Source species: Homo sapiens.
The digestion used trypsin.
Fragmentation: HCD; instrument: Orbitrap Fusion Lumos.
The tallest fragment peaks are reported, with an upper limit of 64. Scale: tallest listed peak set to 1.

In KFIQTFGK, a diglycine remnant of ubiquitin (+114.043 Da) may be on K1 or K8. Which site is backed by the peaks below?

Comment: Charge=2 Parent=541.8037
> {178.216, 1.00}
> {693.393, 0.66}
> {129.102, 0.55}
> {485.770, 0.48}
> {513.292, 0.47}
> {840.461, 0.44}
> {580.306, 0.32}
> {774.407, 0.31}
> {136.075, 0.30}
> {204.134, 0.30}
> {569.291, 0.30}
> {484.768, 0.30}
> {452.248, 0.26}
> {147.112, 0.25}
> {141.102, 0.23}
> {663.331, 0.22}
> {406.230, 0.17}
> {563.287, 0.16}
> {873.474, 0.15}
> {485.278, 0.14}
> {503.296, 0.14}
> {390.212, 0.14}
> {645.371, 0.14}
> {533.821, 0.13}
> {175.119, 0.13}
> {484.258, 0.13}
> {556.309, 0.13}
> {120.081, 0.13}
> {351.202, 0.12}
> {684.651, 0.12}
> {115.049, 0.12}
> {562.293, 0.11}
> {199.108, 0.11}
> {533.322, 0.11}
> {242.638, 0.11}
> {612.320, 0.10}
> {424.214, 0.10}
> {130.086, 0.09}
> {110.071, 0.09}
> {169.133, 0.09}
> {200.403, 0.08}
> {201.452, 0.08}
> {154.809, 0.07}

K1 fits y5 at 580.306, y6 at 693.393 and y7 at 840.461; the alternative, K8, fails to. The site turns out to be K1: K[GG]FIQTFGK.

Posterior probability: 0.99
Fragment assignments: 120.081 (Imm-F) | 129.102 (y1-H2O) | 130.086 (y1-NH3) | 147.112 (y1) | 204.134 (y2) | 351.202 (y3) | 390.212 (b2) | 452.248 (y4) | 503.296 (b3) | 562.293 (y5-H2O) | 580.306 (y5) | 693.393 (y6) | 840.461 (y7)